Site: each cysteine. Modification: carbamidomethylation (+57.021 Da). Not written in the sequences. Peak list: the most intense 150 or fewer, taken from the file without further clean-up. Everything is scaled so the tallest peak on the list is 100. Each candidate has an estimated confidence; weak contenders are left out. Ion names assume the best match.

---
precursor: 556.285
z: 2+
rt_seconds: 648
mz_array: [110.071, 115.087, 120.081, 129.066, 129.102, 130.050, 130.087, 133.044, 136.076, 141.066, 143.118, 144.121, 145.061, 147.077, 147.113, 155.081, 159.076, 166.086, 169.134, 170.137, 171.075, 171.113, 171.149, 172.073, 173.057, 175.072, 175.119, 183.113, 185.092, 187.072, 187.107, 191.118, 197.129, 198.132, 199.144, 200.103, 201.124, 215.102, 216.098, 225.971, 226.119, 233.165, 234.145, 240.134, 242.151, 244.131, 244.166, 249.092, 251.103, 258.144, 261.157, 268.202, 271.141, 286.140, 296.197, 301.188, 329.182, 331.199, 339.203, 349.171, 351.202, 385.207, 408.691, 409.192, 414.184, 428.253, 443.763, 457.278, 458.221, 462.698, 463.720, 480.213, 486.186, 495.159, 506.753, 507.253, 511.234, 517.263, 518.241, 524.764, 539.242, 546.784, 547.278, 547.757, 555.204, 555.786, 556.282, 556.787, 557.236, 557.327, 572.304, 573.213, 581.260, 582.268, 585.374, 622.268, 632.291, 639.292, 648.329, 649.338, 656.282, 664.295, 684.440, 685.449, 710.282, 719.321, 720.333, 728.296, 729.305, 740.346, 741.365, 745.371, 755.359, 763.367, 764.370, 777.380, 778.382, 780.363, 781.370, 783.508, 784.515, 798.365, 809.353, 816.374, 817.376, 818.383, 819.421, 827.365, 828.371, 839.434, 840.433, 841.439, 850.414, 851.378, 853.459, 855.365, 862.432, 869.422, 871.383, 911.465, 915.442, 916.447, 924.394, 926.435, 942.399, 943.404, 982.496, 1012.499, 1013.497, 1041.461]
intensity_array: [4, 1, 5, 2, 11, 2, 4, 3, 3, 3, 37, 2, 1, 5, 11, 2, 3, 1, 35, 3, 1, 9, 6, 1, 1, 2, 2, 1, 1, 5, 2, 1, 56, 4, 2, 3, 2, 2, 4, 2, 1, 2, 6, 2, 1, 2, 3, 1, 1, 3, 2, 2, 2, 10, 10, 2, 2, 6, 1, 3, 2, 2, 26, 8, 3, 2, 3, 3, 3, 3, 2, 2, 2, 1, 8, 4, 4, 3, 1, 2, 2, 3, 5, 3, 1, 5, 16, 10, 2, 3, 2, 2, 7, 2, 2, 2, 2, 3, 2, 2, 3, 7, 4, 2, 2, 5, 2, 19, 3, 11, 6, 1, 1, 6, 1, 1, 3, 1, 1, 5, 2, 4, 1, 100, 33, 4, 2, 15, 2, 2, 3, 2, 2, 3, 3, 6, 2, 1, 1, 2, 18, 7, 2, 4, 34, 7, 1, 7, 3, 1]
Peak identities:
147.11,y1+ +K
244.17,y2+ +P
331.20,y3+ +S
517.26,y5+ +AD
632.29,y6+ +D
719.32,y7+ +S
816.37,y8+ +P
408.69,y8++
915.44,y9+ +V
458.22,y9++
1012.50,y10+ +P
506.75,y10++
197.13,b2+ +VP
296.20,b3+ +V
781.37,b8+
129.10,y1-H2O+
130.09,y1-NH3+
798.37,y8-H2O+
763.37,b8-H2O+
169.13,a2+
268.20,a3+
547.28,parent-H2O++
556.28,parent++
159.08,int. DA-CO
185.09,int. PS
187.07,int. DA
486.19,int. PSDAD
573.21,int. PSDADS
170.14,a2+ isotope
198.13,b2+ isotope
409.19,y8++ isotope
507.25,y10++ isotope
556.79,parent++ isotope
764.37,b8-H2O+ isotope
817.38,y8+ isotope
818.38,y8+ 2nd isotope
916.45,y9+ isotope
1013.50,y10+ isotope
Shortlist:
1. VPVPSDADSPK - very high
Molecular formula: C48H78N12O18
Calculated mass: 1110.5557 Da
Intensity explained: 52%
Bonds covered: 9 of 10
Precursor neutral mass: 1110.555 Da

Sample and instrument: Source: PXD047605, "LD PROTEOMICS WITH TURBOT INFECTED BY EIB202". The analysed material came from Scophthalmus maximus. Recorded for this sample: material: liver lipid droplets; time: 48 hours post-injection; treatment: PBS injection (control). Proteolytic enzyme: trypsin. The instrument in this experiment was Q Exactive HF; ions were fragmented by HCD.